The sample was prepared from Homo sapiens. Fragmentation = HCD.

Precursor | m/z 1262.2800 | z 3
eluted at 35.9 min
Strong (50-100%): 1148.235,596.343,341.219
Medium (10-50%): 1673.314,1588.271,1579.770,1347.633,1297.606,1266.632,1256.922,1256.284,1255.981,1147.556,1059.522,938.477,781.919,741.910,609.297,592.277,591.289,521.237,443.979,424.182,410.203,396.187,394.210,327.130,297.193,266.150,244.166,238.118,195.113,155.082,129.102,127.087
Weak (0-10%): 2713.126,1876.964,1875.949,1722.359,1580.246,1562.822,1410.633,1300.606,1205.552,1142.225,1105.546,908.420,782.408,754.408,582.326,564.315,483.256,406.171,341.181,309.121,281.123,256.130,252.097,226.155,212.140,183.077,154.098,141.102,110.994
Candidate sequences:
* QASGPPAPGTVQVSVNGMDDSPEPAKPSQAEGTPGTPPK as its M+1 isotope (90%)
PTMs: none; Elemental formula: C160H255N45O59S; Intensity explained: 66%; Cleavages seen: 9 of 38; From protein: Pleckstrin homology domain-containing family O member 2 (PLEKHO2, Q8TD55); Taxon: Homo sapiens; Neutral mass: 3783.818 Da (M+1 peak)
Fragment annotation: 127.09: int(GP-CO) | 129.10: y1-H2O | 155.08: int(GP) | 183.08: b2-NH3 | 195.11: int(PP) | 226.16: y2-H2O | 238.12: int(PGT-H2O) | 244.17: y2 | 256.13: int(PGT) | 266.15: int(PPA) | 297.19: int(PAK) | 327.13: b4-NH3 | 341.22: y3 | 424.18: b5-NH3 | 483.26: int(PGTVQ) | 521.24: b6-NH3 | 582.33: int(PGTVQV) | 591.29: b7-H2O | 592.28: b7-NH3 | 596.34: y6 | 609.30: b7 | 754.41: y8 | 781.92: y16²⁺ | 938.48: y19²⁺ | 1256.28: p-NH3³⁺ | 1266.63: y13 | 1297.61: y26²⁺ | 1562.82: y16 | 1579.77: y32-NH3²⁺ | 1588.27: y32²⁺ | 1875.95: y19 | 1876.96: y19+i